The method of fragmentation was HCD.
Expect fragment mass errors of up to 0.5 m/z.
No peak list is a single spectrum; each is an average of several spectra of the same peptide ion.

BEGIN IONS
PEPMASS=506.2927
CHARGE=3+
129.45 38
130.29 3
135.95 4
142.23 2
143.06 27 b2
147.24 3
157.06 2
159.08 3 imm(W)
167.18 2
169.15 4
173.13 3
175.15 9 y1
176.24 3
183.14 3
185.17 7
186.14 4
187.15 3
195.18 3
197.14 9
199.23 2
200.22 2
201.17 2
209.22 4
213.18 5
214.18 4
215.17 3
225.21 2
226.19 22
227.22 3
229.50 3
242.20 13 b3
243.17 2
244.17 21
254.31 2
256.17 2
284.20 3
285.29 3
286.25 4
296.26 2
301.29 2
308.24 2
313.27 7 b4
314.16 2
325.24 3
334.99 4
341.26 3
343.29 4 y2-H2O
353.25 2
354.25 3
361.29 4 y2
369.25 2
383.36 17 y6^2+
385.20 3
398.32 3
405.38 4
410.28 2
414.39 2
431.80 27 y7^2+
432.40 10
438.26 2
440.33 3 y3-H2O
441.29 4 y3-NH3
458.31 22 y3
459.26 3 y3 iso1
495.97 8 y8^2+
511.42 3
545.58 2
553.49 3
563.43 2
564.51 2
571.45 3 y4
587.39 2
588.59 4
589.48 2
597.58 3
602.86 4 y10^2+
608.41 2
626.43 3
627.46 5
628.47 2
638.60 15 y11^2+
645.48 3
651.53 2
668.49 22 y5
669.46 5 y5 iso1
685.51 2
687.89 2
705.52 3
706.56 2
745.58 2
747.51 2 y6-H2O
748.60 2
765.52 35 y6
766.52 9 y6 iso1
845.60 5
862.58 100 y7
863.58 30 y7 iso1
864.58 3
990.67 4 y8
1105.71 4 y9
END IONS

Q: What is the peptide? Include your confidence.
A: {"AAVAVDKPPPLPWR": "secure"}

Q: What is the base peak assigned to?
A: Peak m/z 862.58 -> y7: the last 7 residues (PPPLPWR), charge 1+.

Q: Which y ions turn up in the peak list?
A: y1, y2, y3, y4, y5, y6, y7, y8, y9, y10 and y11.

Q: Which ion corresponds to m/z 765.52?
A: The ion observed at m/z 765.52 is y6. It represents the last 6 residues (PPLPWR), charge 1+.

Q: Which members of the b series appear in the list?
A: b2, b3 and b4.